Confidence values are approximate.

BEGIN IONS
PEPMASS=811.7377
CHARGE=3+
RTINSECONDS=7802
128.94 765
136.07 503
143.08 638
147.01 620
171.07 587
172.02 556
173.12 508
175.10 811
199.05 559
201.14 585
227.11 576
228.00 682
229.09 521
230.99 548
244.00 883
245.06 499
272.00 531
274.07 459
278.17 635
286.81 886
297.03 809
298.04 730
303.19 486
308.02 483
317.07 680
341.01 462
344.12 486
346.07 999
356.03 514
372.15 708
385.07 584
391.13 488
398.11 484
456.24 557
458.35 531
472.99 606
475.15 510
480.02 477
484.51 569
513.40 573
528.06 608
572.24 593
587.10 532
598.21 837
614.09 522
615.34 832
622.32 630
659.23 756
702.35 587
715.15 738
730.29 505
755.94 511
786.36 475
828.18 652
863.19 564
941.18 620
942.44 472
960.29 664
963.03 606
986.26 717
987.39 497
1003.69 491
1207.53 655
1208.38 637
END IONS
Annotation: 175.10 = y1+ | 346.07 = y2+ | 615.34 = y5+ | 702.35 = y6+ | 244.00 = b2+ | 715.15 = b6+ | 828.18 = b7+ | 659.23 = b11++
Ranked matches: {"DKDQEVLLQTFLDDASPGDK[+43.0058]R": "about even"}

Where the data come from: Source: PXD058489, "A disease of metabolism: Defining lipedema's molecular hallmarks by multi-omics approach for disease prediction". This sample is of Homo sapiens origin. Sample conditions: run type: fraction series; material: subcutaneous adipose tissue; fraction: gel slice 1. Digestion: trypsin. The experiment used Orbitrap Fusion Lumos as its mass spectrometer. Fragments were measured at unit resolution, so match them within 0.5 m/z.